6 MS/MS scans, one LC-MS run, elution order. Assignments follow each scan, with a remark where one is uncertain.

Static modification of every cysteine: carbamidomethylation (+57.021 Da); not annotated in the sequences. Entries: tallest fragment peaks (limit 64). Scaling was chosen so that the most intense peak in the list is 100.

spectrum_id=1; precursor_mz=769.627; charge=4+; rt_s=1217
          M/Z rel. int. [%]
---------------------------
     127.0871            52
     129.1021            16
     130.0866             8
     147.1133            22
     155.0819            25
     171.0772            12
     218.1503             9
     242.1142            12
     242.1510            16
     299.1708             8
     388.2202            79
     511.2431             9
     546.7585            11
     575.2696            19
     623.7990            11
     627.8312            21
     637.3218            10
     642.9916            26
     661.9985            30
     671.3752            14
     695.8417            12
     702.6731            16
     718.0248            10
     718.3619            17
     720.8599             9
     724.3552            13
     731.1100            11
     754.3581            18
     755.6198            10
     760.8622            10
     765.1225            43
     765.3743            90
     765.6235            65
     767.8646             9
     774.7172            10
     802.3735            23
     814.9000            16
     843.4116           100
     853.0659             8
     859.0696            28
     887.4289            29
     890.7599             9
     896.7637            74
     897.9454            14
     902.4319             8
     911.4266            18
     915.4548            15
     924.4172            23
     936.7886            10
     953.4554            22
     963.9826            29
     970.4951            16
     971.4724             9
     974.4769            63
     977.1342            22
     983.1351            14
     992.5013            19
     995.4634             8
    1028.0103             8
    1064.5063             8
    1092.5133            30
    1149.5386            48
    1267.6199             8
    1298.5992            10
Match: GPP(ox)GERGSP(ox)GPAGP(ox)KGSTGEAGRP(ox)GEP(ox)GLP(ox)GAK
Assignment confidence: likely
Assigned peaks:
y1 147.11
y2 218.15
y4 388.22
y7 671.38
y10 970.50
y13++ 627.83
y15++ 720.86
y17++ 814.90
y18++ 843.41
y20++ 963.98
y20+++ 642.99
y21++ 992.50
y21+++ 662.00
y22++ 1028.01
y23+++ 718.02
y25+++ 774.72
y30+++ 936.79
y31+++ 974.48
y31++++ 731.11
b2 155.08
b8 754.36
b10 924.42
b11++ 511.24
b12 1092.51
b12++ 546.76
b13 1149.54
b13++ 575.27
b15++ 695.84
b16++ 724.36
b17++ 767.86
b20++ 911.43
b23+++ 702.67
b26+++ 802.37
b28+++ 859.07
b29+++ 896.76
b31+++ 953.46
b32+++ 977.13
y1-H2O 129.10
y1-NH3 130.09
b20-H2O++ 902.43
a2 127.09
precursor-H2O++++ 765.12
precursor-NH3++++ 765.37
internal P(ox)G 171.08
internal AGP(ox) 242.11
internal P(ox)K 242.15
internal GP(ox)K 299.17
y23+++ 13C 718.36
precursor-NH3++++ 13C 765.62

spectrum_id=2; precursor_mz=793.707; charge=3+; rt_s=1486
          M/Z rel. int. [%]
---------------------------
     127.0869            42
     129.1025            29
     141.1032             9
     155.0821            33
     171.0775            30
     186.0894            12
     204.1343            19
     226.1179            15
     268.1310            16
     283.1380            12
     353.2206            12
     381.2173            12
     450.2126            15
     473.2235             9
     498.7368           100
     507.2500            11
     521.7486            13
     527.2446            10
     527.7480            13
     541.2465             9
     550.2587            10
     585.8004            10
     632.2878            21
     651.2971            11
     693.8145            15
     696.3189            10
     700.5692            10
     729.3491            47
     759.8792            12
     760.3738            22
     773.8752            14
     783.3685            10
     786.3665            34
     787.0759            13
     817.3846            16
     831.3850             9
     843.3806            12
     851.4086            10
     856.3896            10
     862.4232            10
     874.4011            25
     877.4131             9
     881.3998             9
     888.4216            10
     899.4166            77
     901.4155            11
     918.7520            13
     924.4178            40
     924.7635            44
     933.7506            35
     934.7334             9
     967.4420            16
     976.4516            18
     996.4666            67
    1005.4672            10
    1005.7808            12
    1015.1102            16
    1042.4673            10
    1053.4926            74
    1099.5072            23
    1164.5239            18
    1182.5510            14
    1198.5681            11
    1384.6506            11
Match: GDTGAKGETGPAGVQGPP(ox)GPP(ox)GEEGK
Assignment confidence: possible
Assigned peaks:
y2 204.13
y6 632.29
y7 729.35
y8 786.37
y9 899.42
y9++ 450.21
y10 996.47
y10++ 498.74
y11 1053.49
y11++ 527.24
b9 817.38
b10 874.40
b12 1042.47
b12++ 521.75
b13 1099.51
b13++ 550.26
b14 1198.57
y1-H2O 129.10
y9-H2O 881.40
y12-NH3 1164.52
y15-NH3++ 696.32
y19-NH3++ 888.42
b10-H2O 856.39
b13-H2O++ 541.25
internal GP-CO 127.09
internal GP 155.08
internal P(ox)G 171.08
internal QG 186.09
internal GPA 226.12
internal GPP(ox) 268.13
y11++ 13C 527.75

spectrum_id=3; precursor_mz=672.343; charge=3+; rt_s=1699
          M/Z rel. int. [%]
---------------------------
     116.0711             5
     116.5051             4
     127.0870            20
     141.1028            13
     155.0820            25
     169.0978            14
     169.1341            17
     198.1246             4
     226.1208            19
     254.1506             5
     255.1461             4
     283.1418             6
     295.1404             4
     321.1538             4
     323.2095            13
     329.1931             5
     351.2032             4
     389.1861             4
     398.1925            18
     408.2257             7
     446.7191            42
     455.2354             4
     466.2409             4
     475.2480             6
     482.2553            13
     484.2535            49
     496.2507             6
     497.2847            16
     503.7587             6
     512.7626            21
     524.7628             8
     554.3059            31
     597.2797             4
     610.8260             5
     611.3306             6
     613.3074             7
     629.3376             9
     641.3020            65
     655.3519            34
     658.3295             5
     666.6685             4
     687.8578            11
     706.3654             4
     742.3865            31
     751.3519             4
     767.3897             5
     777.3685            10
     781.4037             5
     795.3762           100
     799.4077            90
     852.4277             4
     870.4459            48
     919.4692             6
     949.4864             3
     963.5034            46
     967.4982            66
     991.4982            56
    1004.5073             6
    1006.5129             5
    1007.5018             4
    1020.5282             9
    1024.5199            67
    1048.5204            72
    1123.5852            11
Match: (+26)-TGNRGEPGPVGPAGSTGPAGPR
Assignment confidence: probable
Protein: Collagen alpha-2(I) chain (COL1A2, A0ABM5GML4)
Protein's organism: Pogona vitticeps
Order not fixed by the main ion series: T1-R4, G5-E6, P7-G8, P18-A19, G20-R22
Assigned peaks:
y3 329.19
y5 497.28
y6 554.31
y7 655.35
y8 742.39
y9 799.41
y10 870.45
y11 967.50
y11++ 484.25
y12 1024.52
y12++ 512.76
y13 1123.59
y14++ 610.83
y16++ 687.86
b4 455.24
b6 641.30
b6++ 321.15
b8 795.38
b8++ 398.19
b9++ 446.72
b10 991.50
b10++ 496.25
b11 1048.52
b11++ 524.76
y2-NH3 255.15
y9-H2O 781.40
y10-H2O 852.43
y11-H2O 949.49
y11-H2O++ 475.25
y12-H2O 1006.51
y12-NH3 1007.50
y12-H2O++ 503.76
b8-H2O 777.37
b8-H2O++ 389.19
b17-NH3++ 751.35
a6 613.31
a10 963.50
a11 1020.53
precursor-NH3+++ 666.67
internal PG-CO 127.09
internal PA-CO 141.10
internal PG 155.08
internal PA 169.10
internal GPA 226.12
internal GPV 254.15
internal GPAG 283.14
internal PGPV 351.20
internal PGPVG 408.23
y14++ 13C 611.33

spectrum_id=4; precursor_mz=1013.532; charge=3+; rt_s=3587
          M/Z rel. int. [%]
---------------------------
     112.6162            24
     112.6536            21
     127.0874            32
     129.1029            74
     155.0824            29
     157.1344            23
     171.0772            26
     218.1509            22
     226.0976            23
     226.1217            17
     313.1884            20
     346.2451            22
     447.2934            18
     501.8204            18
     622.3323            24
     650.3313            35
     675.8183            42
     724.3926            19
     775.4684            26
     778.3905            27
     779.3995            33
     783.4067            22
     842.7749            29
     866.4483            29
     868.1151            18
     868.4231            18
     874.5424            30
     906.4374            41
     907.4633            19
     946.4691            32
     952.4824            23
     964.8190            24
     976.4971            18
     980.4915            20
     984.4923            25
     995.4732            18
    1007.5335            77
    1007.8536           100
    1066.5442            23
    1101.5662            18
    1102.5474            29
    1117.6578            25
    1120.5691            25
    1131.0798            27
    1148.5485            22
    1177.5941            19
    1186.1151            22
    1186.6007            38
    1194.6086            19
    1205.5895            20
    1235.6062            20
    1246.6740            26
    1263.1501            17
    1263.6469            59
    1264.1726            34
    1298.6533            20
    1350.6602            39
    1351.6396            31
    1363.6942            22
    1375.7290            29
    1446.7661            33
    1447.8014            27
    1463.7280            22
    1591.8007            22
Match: ALQEAHQQTLDDLQAEEDKVNTLTKAK with an M+1 precursor
Assignment confidence: confident
Order not fixed by the main ion series: A1-Q3, T9-L10, N21-L23, A26-K27
Assigned peaks:
y2 218.15
y3 346.25
y4 447.29
y7 775.47
y8 874.54
y9++ 501.82
y10 1117.66
y12 1375.73
y13 1446.77
y19++ 1066.54
y21++ 1194.61
y22++ 1263.15
y23++ 1298.65
b3 313.19
b6 650.33
b7 778.39
b8 906.44
b10 1120.57
b11 1235.61
b12++ 675.82
b13 1463.73
b14 1591.80
y1-H2O 129.10
y14-NH3++ 779.40
y18-NH3++ 1007.53
y21-NH3++ 1186.12
b10-H2O 1102.55
a2 157.13
a6 622.33
y22++ 13C 1263.65

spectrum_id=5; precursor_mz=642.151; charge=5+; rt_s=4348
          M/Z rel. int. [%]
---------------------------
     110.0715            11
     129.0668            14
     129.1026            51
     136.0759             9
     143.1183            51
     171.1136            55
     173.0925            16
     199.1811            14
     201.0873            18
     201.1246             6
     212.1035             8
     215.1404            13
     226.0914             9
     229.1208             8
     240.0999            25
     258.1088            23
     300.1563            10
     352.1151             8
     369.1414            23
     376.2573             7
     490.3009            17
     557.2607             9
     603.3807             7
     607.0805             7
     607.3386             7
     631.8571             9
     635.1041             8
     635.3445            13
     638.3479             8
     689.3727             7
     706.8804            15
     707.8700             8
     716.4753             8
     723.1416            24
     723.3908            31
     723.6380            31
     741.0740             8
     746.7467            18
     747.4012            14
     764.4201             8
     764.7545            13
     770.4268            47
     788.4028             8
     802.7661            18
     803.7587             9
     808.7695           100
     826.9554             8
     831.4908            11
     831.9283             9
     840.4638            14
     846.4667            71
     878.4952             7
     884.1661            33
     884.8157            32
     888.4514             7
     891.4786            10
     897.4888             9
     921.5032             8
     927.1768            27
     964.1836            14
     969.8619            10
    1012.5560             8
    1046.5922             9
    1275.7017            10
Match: VAEQELLDASERVQLLHTQNTS(fo)LINTKK
Assignment confidence: probable
Order not fixed by the main ion series: V1-A2, S10-L16, T18-Q19, N20-T21, T26-K28
Assigned peaks:
y3 376.26
y4 490.30
y5 603.38
y6 716.48
y7 831.49
y9 1046.59
y11 1275.70
y11++ 638.35
y12++ 706.88
y19+++ 746.75
y20+++ 770.43
y21+++ 808.77
y22+++ 846.47
y23+++ 884.17
y24+++ 927.18
y25+++ 969.86
b2 171.11
b3 300.16
b5 557.26
y1-H2O 129.10
a2 143.12
internal AE-CO 173.09
internal AE 201.09
internal LD-CO 201.12
internal LD 229.12
internal EQ-H2O 240.10
internal EQ 258.11
imm(H) 110.07

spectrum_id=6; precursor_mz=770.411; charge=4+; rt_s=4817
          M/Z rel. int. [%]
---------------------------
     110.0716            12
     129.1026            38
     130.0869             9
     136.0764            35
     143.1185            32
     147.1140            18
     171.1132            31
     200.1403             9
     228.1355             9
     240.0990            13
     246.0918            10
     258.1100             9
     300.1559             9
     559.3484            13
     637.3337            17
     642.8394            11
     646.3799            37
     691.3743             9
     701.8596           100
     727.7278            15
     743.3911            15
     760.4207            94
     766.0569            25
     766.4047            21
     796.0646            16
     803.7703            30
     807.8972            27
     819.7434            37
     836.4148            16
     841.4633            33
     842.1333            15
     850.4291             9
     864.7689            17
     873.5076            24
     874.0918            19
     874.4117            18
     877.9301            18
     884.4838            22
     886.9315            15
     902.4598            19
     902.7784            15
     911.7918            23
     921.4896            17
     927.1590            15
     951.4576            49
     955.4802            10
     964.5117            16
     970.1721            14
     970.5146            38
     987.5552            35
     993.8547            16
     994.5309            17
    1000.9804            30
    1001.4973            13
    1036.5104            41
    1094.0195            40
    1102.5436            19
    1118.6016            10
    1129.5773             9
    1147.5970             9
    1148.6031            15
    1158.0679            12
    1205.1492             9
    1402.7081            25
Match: VAEQELLDASERVQLLHTQNTS(fo)LINTK
Assignment confidence: unlikely
Other possibilities: VAEQELLDASERVQLLHTQNT(fo)SLINTK (unlikely); VAEQELLDASERVQLLHT(fo)QNTSLINTK (unlikely); VAEQELLDASERVQLLHTQNTSLINT(fo)K (unlikely)
Positional isomers that this scan does not fully resolve.
Assigned peaks under the best match:
y1 147.11
y10 1147.60
y11++ 642.84
y19+++ 727.73
y20++ 1148.60
y20+++ 766.06
y21++ 1205.15
y21+++ 803.77
y22+++ 841.46
y23+++ 884.48
y24+++ 927.16
y25+++ 970.17
y26+++ 993.85
b2 171.11
b3 300.16
y1-H2O 129.10
y1-NH3 130.09
y10-H2O 1129.58
b7-NH3 766.40
a2 143.12
imm(H) 110.07
y25+++ 13C 970.51

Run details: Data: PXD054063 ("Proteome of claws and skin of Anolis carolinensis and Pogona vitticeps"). Organisms in this study: Anolis carolinensis and Pogona vitticeps. The study tests whether genes linked to claws (hair keratin homologs and epidermal differentiation complex genes EDYM1 and EDCCs) are expressed as proteins in lizard claws. Claws or claw-bearing toes and skin of the green anole and bearded dragon were compared by shotgun proteomics. The sample: material: back skin. For digestion, trypsin was used. MS instrument: Orbitrap Exploris 480 | fragmentation: HCD.